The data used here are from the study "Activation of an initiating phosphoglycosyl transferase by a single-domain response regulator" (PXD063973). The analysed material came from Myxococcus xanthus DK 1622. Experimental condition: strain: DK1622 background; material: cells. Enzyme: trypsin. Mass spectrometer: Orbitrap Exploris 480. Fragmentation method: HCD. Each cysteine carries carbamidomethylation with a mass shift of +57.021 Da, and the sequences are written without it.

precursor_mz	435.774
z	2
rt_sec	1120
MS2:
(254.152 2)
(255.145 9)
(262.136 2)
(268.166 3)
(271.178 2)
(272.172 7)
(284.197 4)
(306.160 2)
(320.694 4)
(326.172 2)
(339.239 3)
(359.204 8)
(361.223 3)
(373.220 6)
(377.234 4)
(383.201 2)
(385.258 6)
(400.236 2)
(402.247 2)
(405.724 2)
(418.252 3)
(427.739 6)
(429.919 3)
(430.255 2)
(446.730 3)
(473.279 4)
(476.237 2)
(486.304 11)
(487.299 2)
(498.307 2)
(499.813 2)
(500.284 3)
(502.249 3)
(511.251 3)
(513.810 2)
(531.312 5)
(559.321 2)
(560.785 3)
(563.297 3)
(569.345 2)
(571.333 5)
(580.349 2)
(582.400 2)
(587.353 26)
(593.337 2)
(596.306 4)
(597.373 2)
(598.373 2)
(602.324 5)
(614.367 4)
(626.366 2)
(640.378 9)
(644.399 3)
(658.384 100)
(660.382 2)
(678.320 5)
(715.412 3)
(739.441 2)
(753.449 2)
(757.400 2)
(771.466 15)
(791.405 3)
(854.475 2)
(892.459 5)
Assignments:
272.17 → y2
373.22 → y3
486.30 → y4
587.35 → y5
658.38 → y6
771.47 → y7
284.20 → b3
255.15 → y2-NH3
569.35 → y5-H2O
640.38 → y6-H2O
320.69 → y6-H2O^2
377.23 → y7-H2O^2
What it could be: {"VLATLTPR": 0.99}
PTMs: none
Formula: C39H71N11O11
Matched intensity: 57%
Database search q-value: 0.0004
Residues the ladder does not order: P7-R8
Likely interfering peptide: IAVETIDKEMR (3+, m/z 435.57): y2 306.16, y4 563.30, y5 678.32, y6 791.41, y7 892.46